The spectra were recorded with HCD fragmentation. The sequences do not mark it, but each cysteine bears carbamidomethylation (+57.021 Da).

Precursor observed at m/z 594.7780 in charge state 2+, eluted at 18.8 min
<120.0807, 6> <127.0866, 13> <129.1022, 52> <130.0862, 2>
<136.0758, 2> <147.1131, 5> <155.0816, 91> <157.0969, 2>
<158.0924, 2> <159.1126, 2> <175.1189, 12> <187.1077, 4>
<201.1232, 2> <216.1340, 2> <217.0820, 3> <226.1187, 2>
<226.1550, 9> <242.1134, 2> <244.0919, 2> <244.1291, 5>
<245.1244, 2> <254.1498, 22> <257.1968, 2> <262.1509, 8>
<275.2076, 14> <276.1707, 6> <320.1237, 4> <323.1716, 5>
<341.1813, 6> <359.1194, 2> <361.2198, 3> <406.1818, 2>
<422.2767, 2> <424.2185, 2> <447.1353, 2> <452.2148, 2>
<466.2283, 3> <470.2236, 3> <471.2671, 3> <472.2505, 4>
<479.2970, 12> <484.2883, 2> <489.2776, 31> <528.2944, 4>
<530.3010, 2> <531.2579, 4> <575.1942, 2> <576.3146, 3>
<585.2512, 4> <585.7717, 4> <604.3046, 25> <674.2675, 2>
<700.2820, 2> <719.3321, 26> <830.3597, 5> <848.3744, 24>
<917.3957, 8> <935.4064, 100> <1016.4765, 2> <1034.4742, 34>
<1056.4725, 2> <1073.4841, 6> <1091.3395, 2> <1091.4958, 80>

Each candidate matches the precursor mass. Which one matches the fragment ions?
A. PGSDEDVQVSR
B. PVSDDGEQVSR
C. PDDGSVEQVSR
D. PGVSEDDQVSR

The answer is D. b and y ions that find a matching peak: 9 for A, 6 for B, 6 for C and 16 for D.

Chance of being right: 0.99
Marked peaks: 127.0866 -> a2, 129.1022 -> internal-GV-CO, 155.0816 -> b2, 157.0969 -> internal-GV, 158.0924 -> y1-NH3, 159.1126 -> internal-VS-CO, 175.1189 -> y1, 187.1077 -> internal-VS, 217.0820 -> internal-SE, 226.1187 -> internal-GVS-H2O, 226.1550 -> a3, 244.0919 -> internal-DQ, 244.1291 -> internal-GVS, 245.1244 -> y2-NH3, 254.1498 -> b3, 262.1509 -> y2, 323.1716 -> b4-H2O, 341.1813 -> b4, 359.1194 -> internal-DDQ, 361.2198 -> y3, 447.1353 -> internal-SEDD, 452.2148 -> b5-H2O, 470.2236 -> b5, 471.2671 -> y4-H2O, 472.2505 -> y4-NH3, 489.2776 -> y4, 585.2512 -> b6, 585.7717 -> precursor-H2O^2+, 604.3046 -> y5, 700.2820 -> b7, 719.3321 -> y6, 830.3597 -> y7-H2O, 848.3744 -> y7, 917.3957 -> y8-H2O, 935.4064 -> y8, 1034.4742 -> y9, 1073.4841 -> y10-H2O, 1091.4958 -> y10